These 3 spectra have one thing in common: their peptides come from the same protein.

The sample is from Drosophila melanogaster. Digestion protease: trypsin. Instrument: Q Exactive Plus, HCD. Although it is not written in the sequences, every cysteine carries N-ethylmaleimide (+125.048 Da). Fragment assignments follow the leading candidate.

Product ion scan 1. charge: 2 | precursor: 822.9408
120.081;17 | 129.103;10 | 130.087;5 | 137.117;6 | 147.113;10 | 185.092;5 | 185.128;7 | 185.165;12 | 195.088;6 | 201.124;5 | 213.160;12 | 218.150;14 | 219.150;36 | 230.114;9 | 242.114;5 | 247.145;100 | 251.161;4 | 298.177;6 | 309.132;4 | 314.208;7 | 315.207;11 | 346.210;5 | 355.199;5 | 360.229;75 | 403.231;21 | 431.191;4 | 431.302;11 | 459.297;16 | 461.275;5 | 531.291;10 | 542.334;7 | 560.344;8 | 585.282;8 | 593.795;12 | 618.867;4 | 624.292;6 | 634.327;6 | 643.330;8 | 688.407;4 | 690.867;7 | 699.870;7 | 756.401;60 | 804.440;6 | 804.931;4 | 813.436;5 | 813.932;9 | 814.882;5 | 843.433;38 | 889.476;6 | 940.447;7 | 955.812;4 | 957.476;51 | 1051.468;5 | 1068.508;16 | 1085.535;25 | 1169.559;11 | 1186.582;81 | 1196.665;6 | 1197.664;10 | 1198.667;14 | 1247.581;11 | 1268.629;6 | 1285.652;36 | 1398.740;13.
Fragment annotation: 147.113 is y1 +K; 218.150 is y2 +A; 346.210 is y3 +Q; 403.231 is y4 +G; 531.291 is y5 +Q; 756.401 is y7 +PQ; 843.433 is y8 +S; 957.476 is y9 +N; 1085.535 is y10 +Q; 1186.582 is y11 +T; 593.795 is y11++; 1285.652 is y12 +V; 643.330 is y12++; 1398.740 is y13 +I; 699.870 is y13++; 247.145 is b2 +FV; 360.229 is b3 +I; 459.297 is b4 +V; 560.344 is b5 +T; 688.407 is b6 +Q; 889.476 is b8 +NS; 129.103 is y1-H2O; 130.087 is y1-NH3; 201.124 is y2-NH3; 940.447 is y9-NH3; 1068.508 is y10-NH3; 1169.559 is y11-NH3; 585.282 is y11-NH3++; 1268.629 is y12-NH3; 634.327 is y12-H2O++; 690.867 is y13-H2O++; 542.334 is b5-H2O; 219.150 is a2; 431.302 is a4; 813.932 is precursor-H2O++; 185.092 is SP internal; 185.165 is VI-CO internal; 213.160 is VI internal; 230.114 is TQ internal; 314.208 is IVT internal; 431.191 is TQNS internal; 120.081 is immonium F
Interpretation: FVIVTQNSPQQGQAK (high)

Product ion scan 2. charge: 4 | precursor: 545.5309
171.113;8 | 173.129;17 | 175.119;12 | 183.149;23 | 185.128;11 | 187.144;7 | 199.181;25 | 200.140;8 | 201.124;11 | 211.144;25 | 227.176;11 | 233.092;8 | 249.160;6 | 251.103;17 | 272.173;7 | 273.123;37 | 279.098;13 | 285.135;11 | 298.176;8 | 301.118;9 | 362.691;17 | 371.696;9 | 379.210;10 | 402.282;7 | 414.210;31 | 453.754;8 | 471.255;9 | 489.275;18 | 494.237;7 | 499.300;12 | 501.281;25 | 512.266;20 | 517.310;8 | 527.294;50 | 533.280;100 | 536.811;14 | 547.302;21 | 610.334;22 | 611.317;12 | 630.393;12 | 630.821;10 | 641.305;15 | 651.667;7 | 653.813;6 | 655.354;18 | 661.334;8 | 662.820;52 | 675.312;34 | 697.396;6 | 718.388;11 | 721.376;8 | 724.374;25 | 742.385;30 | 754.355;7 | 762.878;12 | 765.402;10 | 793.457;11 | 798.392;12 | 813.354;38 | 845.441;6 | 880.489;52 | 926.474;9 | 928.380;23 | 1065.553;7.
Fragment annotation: 175.119 is y1 +R; 272.173 is y2 +P; 661.334 is y5 +EM[+15.9949]L; 798.392 is y6 +H; 1065.553 is y9 +PGL; 533.280 is y9++; 662.820 is y12++ +GSD; 762.878 is y14++ +SL; 414.210 is b4; 527.294 is b5 +L; 655.354 is b6 +Q; 742.385 is b7 +S; 371.696 is b7++; 501.281 is y9-CH4SO++; 630.821 is y12-CH4SO++; 653.813 is y12-H2O++; 724.374 is b7-H2O; 362.691 is b7-H2O++; 499.300 is a5
Interpretation: RGEALQSLGSDPGLHEM[+15.9949]LPR (high)

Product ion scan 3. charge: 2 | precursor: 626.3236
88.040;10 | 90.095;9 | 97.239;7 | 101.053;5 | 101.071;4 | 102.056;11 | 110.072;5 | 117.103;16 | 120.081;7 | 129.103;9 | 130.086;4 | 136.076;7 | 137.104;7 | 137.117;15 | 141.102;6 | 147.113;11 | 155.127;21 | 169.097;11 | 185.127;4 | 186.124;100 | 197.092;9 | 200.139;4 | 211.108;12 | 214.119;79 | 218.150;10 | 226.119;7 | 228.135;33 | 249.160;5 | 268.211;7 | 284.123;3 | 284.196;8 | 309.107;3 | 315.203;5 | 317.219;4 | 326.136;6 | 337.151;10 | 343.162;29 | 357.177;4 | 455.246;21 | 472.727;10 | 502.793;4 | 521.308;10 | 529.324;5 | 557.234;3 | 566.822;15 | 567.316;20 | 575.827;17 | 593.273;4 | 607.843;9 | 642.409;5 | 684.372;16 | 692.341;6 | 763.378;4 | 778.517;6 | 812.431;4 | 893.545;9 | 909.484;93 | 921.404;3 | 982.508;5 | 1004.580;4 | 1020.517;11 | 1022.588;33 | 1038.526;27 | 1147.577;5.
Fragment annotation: 147.113 is y1 +K; 218.150 is y2 +A; 317.219 is y3 +V; 521.308 is y5 +GF; 684.372 is y6 +Y; 812.431 is y7 +Q; 909.484 is y8 +P; 455.246 is y8++; 1038.526 is y9 +E; 214.119 is b2 +NV; 343.162 is b3 +E; 129.103 is y1-H2O; 130.086 is y1-NH3; 200.139 is y2-H2O; 1020.517 is y9-H2O; 197.092 is b2-NH3; 326.136 is b3-NH3; 186.124 is a2; 226.119 is PQ internal; 593.273 is PQYGF internal; 692.341 is PQYGFV internal; 101.071 is immonium Q; 102.056 is immonium E; 120.081 is immonium F; 136.076 is immonium Y
Interpretation: NVEPQYGFVAK (high)

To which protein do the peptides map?
Transcription initiation factor TFIID subunit 6 (Taf6, P49847).

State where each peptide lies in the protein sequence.
NVEPQYGFVAK (86-96), RGEALQSLGSDPGLHEMLPR (234-253), FVIVTQNSPQQGQAK (526-540).

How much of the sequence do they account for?
8% coverage, from 46 of 606 residues.